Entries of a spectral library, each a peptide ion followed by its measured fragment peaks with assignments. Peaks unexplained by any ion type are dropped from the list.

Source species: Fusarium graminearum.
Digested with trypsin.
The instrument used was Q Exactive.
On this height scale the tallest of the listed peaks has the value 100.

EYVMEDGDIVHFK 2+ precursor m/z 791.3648
110.0719 13 imm H
120.0811 6 imm F
129.1029 9 y(1)-H2O
130.0863 6 y(1)-NH3
136.0761 20 imm Y
147.1133 7 y(1)
203.1220 14 internal VM-CO
231.1169 8 internal VM
233.0958 5 internal ME-CO
237.1346 5 internal VH
257.1402 6 internal HF-CO
261.0911 13 internal ME
265.1189 100 a(2)
275.1035 19 b(2)-H2O
285.1357 21 internal HF
293.1139 97 b(2)
294.1818 20 y(2)
374.1723 27 b(3)-H2O
376.1173 6 internal MED
392.1832 25 b(3)
431.2416 56 y(3)
530.3122 21 y(4)
595.7796 5 y(10)^2+
643.3939 15 y(5)
758.4222 6 y(6)
815.4443 25 y(7)
930.4699 38 y(8)
1041.5126 11 y(9)-H2O
1059.5148 40 y(9)
1190.5546 55 y(10)
1289.6195 18 y(11)
Reliability: almost certain